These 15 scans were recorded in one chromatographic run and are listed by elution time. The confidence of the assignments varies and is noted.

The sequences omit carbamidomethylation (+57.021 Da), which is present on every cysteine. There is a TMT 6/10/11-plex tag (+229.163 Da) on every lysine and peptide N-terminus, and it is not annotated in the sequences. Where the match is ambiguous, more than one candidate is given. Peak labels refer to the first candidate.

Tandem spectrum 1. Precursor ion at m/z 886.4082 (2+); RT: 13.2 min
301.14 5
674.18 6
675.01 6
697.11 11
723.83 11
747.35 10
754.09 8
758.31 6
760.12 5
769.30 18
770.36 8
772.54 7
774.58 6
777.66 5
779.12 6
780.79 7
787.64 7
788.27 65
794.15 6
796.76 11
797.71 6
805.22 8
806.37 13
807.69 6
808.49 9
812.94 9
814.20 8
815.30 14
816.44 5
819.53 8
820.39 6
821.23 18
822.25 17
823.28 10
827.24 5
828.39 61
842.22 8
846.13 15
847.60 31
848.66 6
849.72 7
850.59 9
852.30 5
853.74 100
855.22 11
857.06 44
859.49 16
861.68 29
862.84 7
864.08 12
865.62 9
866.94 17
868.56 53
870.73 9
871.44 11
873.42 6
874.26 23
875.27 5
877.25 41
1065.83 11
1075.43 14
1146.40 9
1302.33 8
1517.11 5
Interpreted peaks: 747.35 (y7), 1075.43 (y11), 1146.40 (y12), 301.14 (b1), 697.11 (b5), 873.42 (y9-H2O), 877.25 (parent-H2O²⁺)
Hits:
1) ASS[+79.9663]AAPSGSGEAESVR	0.55
2) AS[+79.9663]SAAPSGSGEAESVR	0.35
These differ only in where the modification sits.

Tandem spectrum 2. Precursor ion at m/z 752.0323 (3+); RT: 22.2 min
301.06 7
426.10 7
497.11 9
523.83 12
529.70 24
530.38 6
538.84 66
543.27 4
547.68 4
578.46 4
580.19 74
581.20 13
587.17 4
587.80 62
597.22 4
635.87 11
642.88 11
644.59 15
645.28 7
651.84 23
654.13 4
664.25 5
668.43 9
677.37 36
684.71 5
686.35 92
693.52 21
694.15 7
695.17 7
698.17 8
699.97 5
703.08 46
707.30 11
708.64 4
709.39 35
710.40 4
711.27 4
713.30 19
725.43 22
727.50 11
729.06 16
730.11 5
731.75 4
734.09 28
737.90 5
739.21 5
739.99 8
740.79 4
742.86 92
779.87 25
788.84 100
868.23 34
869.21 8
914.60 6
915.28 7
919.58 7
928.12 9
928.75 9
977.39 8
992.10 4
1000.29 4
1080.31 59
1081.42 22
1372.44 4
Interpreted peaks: 426.10 (y4), 580.19 (y6), 587.80 (y11²⁺), 693.52 (y13²⁺), 529.70 (y15³⁺), 928.75 (y19²⁺), 977.39 (y20²⁺), 651.84 (y20³⁺), 301.06 (b1), 597.22 (b5), 668.43 (b6), 739.21 (b7), 868.23 (b8), 1080.31 (b10), 729.06 (y7-H2O), 684.71 (y13-H2O²⁺), 709.39 (y14-H3PO4²⁺), 788.84 (b15-H3PO4²⁺), 538.84 (y11-H3PO4²⁺ or y10²⁺), 581.20 (y6 13C), 869.21 (b8 13C), 1081.42 (b10 13C)
Hits:
1) APAGAAAEPDPSRSS[+79.9663]PGPGPR	0.90
Modifications: phosphorylation on S15
Monoisotopic mass: 2253.0742 Da
Bonds covered: 9 of 20
Order not shown by the fragments: A3-A5, P9-D10, P11-S15, P16-G17, P18-R21

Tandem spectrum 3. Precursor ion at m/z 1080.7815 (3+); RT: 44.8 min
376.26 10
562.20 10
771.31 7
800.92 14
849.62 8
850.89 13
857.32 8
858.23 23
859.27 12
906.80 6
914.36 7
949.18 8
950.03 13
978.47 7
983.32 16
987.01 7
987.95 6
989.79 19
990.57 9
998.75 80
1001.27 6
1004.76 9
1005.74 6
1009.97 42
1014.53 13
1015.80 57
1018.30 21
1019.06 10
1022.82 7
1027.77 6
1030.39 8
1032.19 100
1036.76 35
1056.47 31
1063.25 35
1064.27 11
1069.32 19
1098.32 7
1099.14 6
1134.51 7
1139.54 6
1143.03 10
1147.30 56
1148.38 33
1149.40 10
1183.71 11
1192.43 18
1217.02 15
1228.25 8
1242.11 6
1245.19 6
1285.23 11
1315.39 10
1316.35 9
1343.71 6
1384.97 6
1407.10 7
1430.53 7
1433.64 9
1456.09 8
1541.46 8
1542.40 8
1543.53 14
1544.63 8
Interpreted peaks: 376.26 (y1), 562.20 (y3), 858.23 (y5), 1541.46 (y10), 771.31 (y10²⁺), 1285.23 (y20²⁺), 1315.39 (b10), 1543.53 (b12), 800.92 (b13²⁺), 1063.25 (b17²⁺), 1098.32 (y7-H2O), 1228.25 (y8-NH3), 857.32 (y13-H3PO4²⁺), 914.36 (y14-H3PO4²⁺), 998.75 (y15²⁺ or b16²⁺), 1018.30 (b7 or y7-H3PO4), 1143.03 (b19-H3PO4²⁺ or y18-H3PO4²⁺), 1147.30 (b8 or y8-H3PO4), 859.27 (y5 13C), 1099.14 (y7-H2O 13C), 1316.35 (b10 13C), 1544.63 (b12 13C)
Hits:
1) TPEDSVCEPANNGVS[+79.9663]EEEES[+79.9663]EGEK	0.99
Modifications: phosphorylation on S15 and phosphorylation on S20
Monoisotopic mass: 3239.3144 Da
Bonds covered: 9 of 23
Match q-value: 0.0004
Order not shown by the fragments: T1-D4, S5-A10, S15-E17, S20-E21, G22-E23

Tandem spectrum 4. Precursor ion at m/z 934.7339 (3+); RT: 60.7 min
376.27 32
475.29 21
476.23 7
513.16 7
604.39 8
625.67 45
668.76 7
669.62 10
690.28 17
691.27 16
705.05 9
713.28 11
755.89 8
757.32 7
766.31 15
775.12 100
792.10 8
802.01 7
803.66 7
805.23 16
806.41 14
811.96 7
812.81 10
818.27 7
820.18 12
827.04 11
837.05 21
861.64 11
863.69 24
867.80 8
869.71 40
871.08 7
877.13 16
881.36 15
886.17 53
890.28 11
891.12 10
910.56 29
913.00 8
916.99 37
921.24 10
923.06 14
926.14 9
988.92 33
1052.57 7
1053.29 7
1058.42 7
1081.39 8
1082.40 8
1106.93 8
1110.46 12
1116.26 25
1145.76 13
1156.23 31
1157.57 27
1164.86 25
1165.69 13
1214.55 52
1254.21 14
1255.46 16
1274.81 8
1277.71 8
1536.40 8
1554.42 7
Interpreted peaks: 376.27 (y1), 475.29 (y2), 690.28 (y4), 805.23 (y5), 1081.39 (y7), 625.67 (y9²⁺), 668.76 (y10²⁺), 775.12 (y12²⁺), 1052.57 (y17²⁺), 923.06 (b7), 1254.21 (b10), 861.64 (b15²⁺), 1156.23 (b10-H3PO4), 886.17 (b16-H3PO4²⁺), 1164.86 (b21-H3PO4²⁺ or b20²⁺), 476.23 (y2 13C)
Hits:
1) ASS[+79.9663]SGGS[+79.9663]DSEPDSPAFEDSQVK	0.15
2) AS[+79.9663]SSGGS[+79.9663]DSEPDSPAFEDSQVK	0.15
3) AS[+79.9663]S[+79.9663]SGGSDSEPDSPAFEDSQVK	0.15
4) ASS[+79.9663]S[+79.9663]GGSDSEPDSPAFEDSQVK	0.15
These differ only in where the modification sits.

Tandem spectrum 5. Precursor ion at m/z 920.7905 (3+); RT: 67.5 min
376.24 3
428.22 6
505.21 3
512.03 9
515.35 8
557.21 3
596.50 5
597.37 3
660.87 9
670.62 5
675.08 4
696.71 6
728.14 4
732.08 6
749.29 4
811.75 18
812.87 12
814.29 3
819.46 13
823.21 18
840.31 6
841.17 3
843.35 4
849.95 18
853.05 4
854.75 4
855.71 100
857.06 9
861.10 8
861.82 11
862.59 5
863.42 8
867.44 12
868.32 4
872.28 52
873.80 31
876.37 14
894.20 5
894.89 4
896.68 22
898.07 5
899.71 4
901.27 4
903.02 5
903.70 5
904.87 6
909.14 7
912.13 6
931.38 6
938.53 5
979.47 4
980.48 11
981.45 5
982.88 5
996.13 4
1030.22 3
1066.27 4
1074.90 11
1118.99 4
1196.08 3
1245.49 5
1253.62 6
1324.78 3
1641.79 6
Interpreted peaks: 428.22 (y3), 1074.90 (y20²⁺), 515.35 (b3), 867.44 (b7), 861.10 (b14²⁺), 660.87 (y19-H3PO4³⁺), 811.75 (b14-H3PO4²⁺), 840.31 (b15-H3PO4²⁺), 1196.08 (b22-H3PO4²⁺)
Hits:
1) ATIPAALQAQES[+79.9663]TEGPGTGQDRPR	0.50
2) ATIPAALQAQESTEGPGT[+79.9663]GQDRPR	0.25
3) ATIPAALQAQEST[+79.9663]EGPGTGQDRPR	0.15
These differ only in where the modification sits.

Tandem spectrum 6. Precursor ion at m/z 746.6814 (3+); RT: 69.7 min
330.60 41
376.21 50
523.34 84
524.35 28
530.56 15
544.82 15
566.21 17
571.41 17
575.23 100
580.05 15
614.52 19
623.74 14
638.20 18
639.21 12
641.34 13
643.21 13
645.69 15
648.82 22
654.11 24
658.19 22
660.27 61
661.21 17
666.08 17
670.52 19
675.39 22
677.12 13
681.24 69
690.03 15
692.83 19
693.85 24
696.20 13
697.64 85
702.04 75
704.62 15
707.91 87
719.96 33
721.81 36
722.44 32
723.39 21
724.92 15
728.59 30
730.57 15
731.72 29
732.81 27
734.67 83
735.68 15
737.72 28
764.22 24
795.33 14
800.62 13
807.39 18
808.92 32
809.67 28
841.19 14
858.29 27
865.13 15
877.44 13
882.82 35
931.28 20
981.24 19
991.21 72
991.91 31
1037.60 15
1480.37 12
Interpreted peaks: 376.21 (y1), 523.34 (y2), 660.27 (y3), 330.60 (y3²⁺), 807.39 (y4), 981.24 (y6), 575.23 (y8²⁺), 737.72 (y11²⁺), 677.12 (b4), 764.22 (b5), 858.29 (b14²⁺), 877.44 (y5-NH3), 544.82 (b9-H3PO4²⁺), 623.74 (b11-H3PO4²⁺), 882.82 (b15-H3PO4²⁺), 524.35 (y2 13C), 661.21 (y3 13C)
Hits:
1) TECGSTGS[+79.9663]PASSFHFK	0.95
Modifications: phosphorylation on S8
Monoisotopic mass: 2237.0230 Da
Bonds covered: 8 of 15
Order not shown by the fragments: T1-G4, T6-S8, P9-A10

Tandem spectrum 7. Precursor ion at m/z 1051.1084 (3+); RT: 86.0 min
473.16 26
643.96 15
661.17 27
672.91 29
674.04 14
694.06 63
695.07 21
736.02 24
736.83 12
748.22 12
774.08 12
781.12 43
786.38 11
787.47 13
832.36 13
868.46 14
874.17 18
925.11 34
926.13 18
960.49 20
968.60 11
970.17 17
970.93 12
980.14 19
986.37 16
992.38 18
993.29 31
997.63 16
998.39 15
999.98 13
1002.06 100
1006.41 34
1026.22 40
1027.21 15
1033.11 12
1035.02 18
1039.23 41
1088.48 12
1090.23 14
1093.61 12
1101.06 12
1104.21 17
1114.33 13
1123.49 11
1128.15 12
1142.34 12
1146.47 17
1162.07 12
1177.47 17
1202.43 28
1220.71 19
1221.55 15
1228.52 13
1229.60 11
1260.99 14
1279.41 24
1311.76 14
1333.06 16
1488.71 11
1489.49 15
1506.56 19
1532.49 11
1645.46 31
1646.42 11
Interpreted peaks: 694.06 (y5), 781.12 (y6), 925.11 (y8), 1088.48 (y9), 1506.56 (y13), 1090.23 (y20²⁺), 1202.43 (y22²⁺), 661.17 (b5), 748.22 (b6), 1532.49 (b14), 1645.46 (b15), 1142.34 (b21²⁺), 874.17 (b8-H3PO4), 1093.61 (b21-H3PO4²⁺), 1489.49 (b27²⁺ or y13-NH3), 695.07 (y5 13C), 926.13 (y8 13C), 1646.42 (b15 13C)
Hits:
1) SSASVSGS[+79.9663]PSDGGFISSDEYGSSPCDFR	0.70
2) SSASVSGSPS[+79.9663]DGGFISSDEYGSSPCDFR	0.05
3) SSASVS[+79.9663]GSPSDGGFISSDEYGSSPCDFR	0.05
These differ only in where the modification sits.

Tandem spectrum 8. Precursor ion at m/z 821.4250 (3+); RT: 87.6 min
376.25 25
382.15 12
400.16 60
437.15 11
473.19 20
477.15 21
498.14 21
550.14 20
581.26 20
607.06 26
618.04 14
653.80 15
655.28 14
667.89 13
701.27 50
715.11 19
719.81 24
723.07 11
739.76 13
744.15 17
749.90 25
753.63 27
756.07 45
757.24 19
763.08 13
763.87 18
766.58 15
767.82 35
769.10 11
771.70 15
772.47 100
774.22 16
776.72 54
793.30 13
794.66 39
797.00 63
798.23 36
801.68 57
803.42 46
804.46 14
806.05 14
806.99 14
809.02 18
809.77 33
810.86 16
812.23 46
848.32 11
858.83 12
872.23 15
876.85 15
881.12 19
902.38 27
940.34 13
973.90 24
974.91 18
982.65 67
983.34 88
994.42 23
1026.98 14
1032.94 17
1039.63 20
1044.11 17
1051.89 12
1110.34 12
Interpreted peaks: 376.25 (y1), 701.27 (y4), 902.38 (y6), 1039.63 (y7), 1110.34 (y8), 876.85 (y14²⁺), 983.34 (y16²⁺), 498.14 (b2), 940.34 (b6), 994.42 (b16²⁺), 1044.11 (b17²⁺), 400.16 (b2-H3PO4), 793.30 (b5-H2O), 881.12 (b15-H3PO4²⁺ or b14²⁺)
Hits:
1) ST[+79.9663]PDTELVTVAHSNPEVK	0.85
2) S[+79.9663]TPDTELVTVAHSNPEVK	0.10
These differ only in where the modification sits.
Modifications: phosphorylation on T2
Monoisotopic mass: 2461.2507 Da
Bonds covered: 9 of 17
Order not shown by the fragments: S1-T2, P3-D4, T5-E6, L7-V10, S13-N14, P15-E16

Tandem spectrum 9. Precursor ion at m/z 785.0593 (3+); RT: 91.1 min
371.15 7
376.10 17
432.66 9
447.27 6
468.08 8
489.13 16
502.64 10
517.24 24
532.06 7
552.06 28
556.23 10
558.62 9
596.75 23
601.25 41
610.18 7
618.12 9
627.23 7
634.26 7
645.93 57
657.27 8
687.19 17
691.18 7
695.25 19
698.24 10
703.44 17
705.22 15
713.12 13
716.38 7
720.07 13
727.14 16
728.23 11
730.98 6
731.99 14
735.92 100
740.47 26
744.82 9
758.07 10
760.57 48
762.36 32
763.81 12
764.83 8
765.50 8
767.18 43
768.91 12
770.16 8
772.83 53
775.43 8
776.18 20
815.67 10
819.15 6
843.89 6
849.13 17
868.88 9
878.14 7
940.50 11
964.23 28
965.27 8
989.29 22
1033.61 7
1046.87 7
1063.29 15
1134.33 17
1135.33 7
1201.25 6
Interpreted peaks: 376.10 (y3), 489.13 (y4), 618.12 (y5), 705.22 (y6), 762.36 (y7), 849.13 (y8), 964.23 (y9), 1063.29 (y10), 532.06 (y10²⁺), 1134.33 (y11), 744.82 (y15²⁺), 556.23 (b4), 627.23 (b5), 698.24 (b6), 1033.61 (b9), 645.93 (b12²⁺), 695.25 (b13²⁺), 989.29 (b19²⁺), 735.92 (y15-H2O²⁺), 767.18 (b7-H3PO4), 601.25 (b11-H2O²⁺), 596.75 (b12-H3PO4²⁺), 940.50 (b19-H3PO4²⁺), 687.19 (y6-H2O or y14-H2O²⁺), 965.27 (y9 13C), 1135.33 (y11 13C)
Hits:
1) AAALAAS[+79.9663]PASVAVDSGSELNSR	0.99
Modifications: phosphorylation on S7
Monoisotopic mass: 2352.1525 Da
Bonds covered: 14 of 21
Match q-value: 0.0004
Order not shown by the fragments: A1-L4, P8-A9, S10-V11, N20-R22

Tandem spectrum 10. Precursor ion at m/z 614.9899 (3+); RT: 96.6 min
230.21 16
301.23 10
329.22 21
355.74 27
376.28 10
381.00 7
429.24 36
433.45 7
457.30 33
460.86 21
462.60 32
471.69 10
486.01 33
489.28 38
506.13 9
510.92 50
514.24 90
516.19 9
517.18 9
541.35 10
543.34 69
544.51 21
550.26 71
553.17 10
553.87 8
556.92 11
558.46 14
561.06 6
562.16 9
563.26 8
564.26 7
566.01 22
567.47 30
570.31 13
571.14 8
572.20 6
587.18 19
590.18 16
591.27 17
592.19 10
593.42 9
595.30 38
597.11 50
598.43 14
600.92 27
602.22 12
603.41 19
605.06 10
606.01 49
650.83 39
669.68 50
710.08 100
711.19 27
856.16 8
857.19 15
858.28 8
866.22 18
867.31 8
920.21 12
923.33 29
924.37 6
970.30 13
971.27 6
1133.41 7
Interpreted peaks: 710.08 (y6), 355.74 (y6²⁺), 920.21 (y8), 460.86 (y8²⁺), 489.28 (y9²⁺), 602.22 (y11²⁺), 650.83 (y12²⁺), 543.34 (b3), 866.22 (b6), 923.33 (b7), 462.60 (b7²⁺), 510.92 (b8²⁺), 1133.41 (b9), 567.47 (b9²⁺), 558.46 (b9-H2O²⁺), 544.51 (b3 13C), 711.19 (y6 13C), 867.31 (b6 13C), 924.37 (b7 13C)
Hits:
1) ITVPPEGPLPSSS[+79.9663]PR	0.45
2) ITVPPEGPLPSS[+79.9663]SPR	0.25
3) ITVPPEGPLPS[+79.9663]SSPR	0.20
These differ only in where the modification sits.

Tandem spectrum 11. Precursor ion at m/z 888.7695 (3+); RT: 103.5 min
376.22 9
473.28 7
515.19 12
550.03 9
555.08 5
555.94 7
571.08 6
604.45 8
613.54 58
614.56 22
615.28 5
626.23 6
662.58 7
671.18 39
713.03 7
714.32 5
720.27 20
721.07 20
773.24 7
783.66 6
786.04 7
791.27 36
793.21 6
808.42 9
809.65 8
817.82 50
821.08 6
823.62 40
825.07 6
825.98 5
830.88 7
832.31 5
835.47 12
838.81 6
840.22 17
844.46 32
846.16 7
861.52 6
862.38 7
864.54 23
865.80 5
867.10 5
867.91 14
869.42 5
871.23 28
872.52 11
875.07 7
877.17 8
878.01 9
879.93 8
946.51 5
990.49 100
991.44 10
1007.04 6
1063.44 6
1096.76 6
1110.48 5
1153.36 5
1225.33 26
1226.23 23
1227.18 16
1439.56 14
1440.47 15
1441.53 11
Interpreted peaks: 376.22 (y1), 473.28 (y2), 1225.33 (y9), 662.58 (y10²⁺), 783.66 (y12²⁺), 515.19 (b3), 840.22 (b6), 671.18 (b10²⁺), 1439.56 (b11), 720.27 (b11²⁺), 613.54 (y10-H3PO4²⁺ or y9²⁺), 1226.23 (y9 13C), 1440.47 (b11 13C)
Hits:
1) DVAPPMEEEIVPGNDTTS[+79.9663]PK	0.60
2) DVAPPMEEEIVPGNDTT[+79.9663]SPK	0.15
3) DVAPPMEEEIVPGNDT[+79.9663]TSPK	0.15
These differ only in where the modification sits.

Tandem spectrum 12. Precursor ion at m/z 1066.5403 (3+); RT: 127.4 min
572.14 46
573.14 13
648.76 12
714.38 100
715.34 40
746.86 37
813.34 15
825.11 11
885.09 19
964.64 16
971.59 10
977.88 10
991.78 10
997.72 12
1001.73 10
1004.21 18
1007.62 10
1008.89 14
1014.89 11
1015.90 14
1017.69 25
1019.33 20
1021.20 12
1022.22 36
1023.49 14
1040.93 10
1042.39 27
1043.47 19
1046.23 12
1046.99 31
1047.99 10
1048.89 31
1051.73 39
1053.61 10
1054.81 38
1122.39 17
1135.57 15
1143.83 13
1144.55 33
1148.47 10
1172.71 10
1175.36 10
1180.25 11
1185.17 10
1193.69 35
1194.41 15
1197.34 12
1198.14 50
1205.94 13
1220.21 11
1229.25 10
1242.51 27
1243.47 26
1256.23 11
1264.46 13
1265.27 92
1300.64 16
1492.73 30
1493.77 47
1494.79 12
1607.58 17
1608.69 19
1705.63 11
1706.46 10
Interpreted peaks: 714.38 (y4), 813.34 (y5), 648.76 (y10²⁺), 1492.73 (y12), 746.86 (y12²⁺), 825.11 (y14²⁺), 1122.39 (y19²⁺), 1172.71 (y20²⁺), 1264.46 (y22²⁺), 1042.39 (b8), 1705.63 (b14), 572.14 (b4-H3PO4), 977.88 (b17-H2O²⁺), 1242.51 (b22²⁺ or b23-H3PO4²⁺), 573.14 (b4-H3PO4 13C), 715.34 (y4 13C), 1043.47 (b8 13C), 1706.46 (b14 13C)
Hits:
1) DSAS[+79.9663]PSTSSFCLGVPVATSSHVPIQK	0.65
2) DS[+79.9663]ASPSTSSFCLGVPVATSSHVPIQK	0.10
3) DSASPS[+79.9663]TSSFCLGVPVATSSHVPIQK	0.10
These differ only in where the modification sits.

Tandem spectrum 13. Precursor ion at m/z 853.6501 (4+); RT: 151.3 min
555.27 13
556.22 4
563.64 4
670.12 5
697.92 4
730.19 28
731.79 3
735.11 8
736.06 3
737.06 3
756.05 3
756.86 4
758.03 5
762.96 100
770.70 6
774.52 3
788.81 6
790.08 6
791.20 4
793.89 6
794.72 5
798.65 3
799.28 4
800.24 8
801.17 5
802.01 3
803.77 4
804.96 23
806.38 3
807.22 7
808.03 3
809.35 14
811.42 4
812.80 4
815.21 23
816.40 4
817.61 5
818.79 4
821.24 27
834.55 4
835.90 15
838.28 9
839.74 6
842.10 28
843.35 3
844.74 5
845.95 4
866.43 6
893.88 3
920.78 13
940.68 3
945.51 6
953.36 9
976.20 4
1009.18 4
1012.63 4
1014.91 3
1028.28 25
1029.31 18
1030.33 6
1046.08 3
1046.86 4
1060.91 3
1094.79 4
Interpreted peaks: 555.27 (y5), 762.96 (y20³⁺), 945.51 (b6), 953.36 (b22³⁺), 1028.28 (b7-H3PO4), 556.22 (y5 13C), 1029.31 (b7-H3PO4 13C)
Hits:
1) SCEEPLT[+79.9663]PPPHS[+79.9663]PTSMLQLIHDPVSPR	0.50
2) SCEEPLTPPPHS[+79.9663]PTS[+79.9663]MLQLIHDPVSPR	0.15
3) SCEEPLT[+79.9663]PPPHSPTS[+79.9663]MLQLIHDPVSPR	0.10
4) SCEEPLTPPPHS[+79.9663]PT[+79.9663]SMLQLIHDPVSPR	0.05
These differ only in where the modification sits.

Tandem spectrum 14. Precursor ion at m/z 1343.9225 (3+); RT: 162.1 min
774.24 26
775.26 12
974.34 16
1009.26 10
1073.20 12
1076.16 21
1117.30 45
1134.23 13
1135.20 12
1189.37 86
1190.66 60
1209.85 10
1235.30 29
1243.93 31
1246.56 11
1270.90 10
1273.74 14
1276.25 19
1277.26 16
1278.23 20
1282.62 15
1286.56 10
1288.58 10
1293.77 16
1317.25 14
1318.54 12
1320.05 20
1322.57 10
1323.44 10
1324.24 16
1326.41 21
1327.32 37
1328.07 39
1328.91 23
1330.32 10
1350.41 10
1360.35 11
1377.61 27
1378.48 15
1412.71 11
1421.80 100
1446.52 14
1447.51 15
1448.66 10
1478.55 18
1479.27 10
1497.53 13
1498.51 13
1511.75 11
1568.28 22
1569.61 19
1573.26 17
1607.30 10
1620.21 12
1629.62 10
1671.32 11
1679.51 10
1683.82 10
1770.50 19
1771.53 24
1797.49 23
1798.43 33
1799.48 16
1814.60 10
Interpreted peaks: 774.24 (y6), 974.34 (y8), 1134.23 (y9), 1235.30 (y10), 1350.41 (y11), 1497.53 (y12), 1568.28 (y13), 1770.50 (y15), 1009.26 (y17²⁺), 1073.20 (y18²⁺), 1243.93 (y22²⁺), 1327.32 (y23²⁺), 1671.32 (y29²⁺), 1076.16 (b7), 1189.37 (b8), 1276.25 (b9), 1797.49 (b14), 1679.51 (y30-H3PO4²⁺), 1360.35 (b10-NH3), 1446.52 (b11-H3PO4), 1117.30 (y19²⁺ or y9-NH3), 1377.61 (y24²⁺ or b10), 775.26 (y6 13C), 1277.26 (b9 13C), 1447.51 (b11-H3PO4 13C), 1498.51 (y12 13C), 1771.53 (y15 13C)
Hits:
1) SQEDEEEISTS[+79.9663]PGVSEFVSDAFDTCSLNQEDLR	0.65
2) SQEDEEEISTSPGVS[+79.9663]EFVSDAFDTCSLNQEDLR	0.10
3) SQEDEEEISTSPGVSEFVS[+79.9663]DAFDTCSLNQEDLR	0.05
These differ only in where the modification sits.

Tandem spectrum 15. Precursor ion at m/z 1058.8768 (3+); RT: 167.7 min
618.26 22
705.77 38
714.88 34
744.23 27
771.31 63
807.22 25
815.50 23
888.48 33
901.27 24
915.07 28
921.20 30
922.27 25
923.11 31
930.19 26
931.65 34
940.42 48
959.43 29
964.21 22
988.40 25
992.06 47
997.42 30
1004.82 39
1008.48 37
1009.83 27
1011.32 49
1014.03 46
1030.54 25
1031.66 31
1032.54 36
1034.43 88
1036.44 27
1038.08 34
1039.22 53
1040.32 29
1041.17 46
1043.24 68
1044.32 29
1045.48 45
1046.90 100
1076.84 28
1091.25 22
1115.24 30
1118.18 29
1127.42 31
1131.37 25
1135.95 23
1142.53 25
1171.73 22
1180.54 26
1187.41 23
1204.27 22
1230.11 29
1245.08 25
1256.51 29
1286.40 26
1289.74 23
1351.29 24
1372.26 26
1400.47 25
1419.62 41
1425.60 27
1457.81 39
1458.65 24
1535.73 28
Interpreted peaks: 618.26 (y3), 959.43 (y6), 1127.42 (y18²⁺), 714.88 (b11²⁺), 771.31 (b12²⁺), 888.48 (b14²⁺), 1400.47 (b23²⁺), 1535.73 (y12-H3PO4), 923.11 (b15-H3PO4²⁺), 1230.11 (b21-H3PO4²⁺), 1351.29 (b23-H3PO4²⁺)
Hits:
1) VSIYDNVPSSHLYAS[+79.9663]TGDLLDLEK	0.65
2) VSIYDNVPSSHLYAST[+79.9663]GDLLDLEK	0.30
These differ only in where the modification sits.

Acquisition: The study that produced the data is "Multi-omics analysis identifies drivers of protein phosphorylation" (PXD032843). Sample source (organism): Mus musculus. Experimental condition: strain: Collaborative Cross strains (mixed in multiplex); material: liver; treatment: fasted 6 hours; extract: Fe-NTA phosphopeptide enrichment; multiplexed samples: male and female mice of 58 Collaborative Cross strains plus pooled reference. The digestion used trypsin. Precursor fragmentation: CID. Fragment m/z values are accurate only to about 0.5.